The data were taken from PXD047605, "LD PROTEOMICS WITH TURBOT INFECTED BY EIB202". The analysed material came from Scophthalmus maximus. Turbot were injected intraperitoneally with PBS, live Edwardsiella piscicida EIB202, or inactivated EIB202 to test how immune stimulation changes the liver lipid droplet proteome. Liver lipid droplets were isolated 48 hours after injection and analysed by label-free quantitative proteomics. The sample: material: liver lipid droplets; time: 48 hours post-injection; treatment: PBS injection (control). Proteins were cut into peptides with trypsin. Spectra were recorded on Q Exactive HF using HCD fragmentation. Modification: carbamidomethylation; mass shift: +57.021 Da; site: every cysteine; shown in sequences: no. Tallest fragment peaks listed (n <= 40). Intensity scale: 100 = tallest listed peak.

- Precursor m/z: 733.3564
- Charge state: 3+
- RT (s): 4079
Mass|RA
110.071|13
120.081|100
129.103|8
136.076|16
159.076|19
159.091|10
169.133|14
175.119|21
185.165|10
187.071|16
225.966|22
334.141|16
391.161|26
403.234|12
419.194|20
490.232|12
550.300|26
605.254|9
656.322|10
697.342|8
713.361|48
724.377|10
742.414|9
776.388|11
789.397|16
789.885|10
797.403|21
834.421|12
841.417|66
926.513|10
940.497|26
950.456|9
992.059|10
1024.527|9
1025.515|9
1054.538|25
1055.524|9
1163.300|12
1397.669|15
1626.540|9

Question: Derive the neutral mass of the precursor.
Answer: Neutral mass: 2197.047 Da; formula: (m/z − 1.00728) × 3.

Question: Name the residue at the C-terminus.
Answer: R (arginine).

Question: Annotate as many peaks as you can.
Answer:
175.119 y1
403.234 y3
550.300 y4
713.361 y5
841.417 y6
940.497 y7
1054.538 y8
1397.669 y11
797.403 y13(2+)
187.071 b2
334.141 b3
391.161 b4
490.232 b5
605.254 b6
159.076 a2
419.194 internal-FGVD
120.081 immonium F
136.076 immonium Y

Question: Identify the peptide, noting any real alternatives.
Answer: DAFGVDPVTNQNVQYFLDR
Conf.: 99%
Not ruled out: none

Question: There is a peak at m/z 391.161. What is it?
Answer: Peak at m/z 391.161, assigned b4: the first 4 residues (DAFG), charge 1+.

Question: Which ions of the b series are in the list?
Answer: b2, b3, b4, b5 and b6.

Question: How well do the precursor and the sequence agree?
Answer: Error +1.5 ppm vs. calculated m/z 733.3553.

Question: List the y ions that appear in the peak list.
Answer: y1, y3, y4, y5, y6, y7, y8, y11 and y13.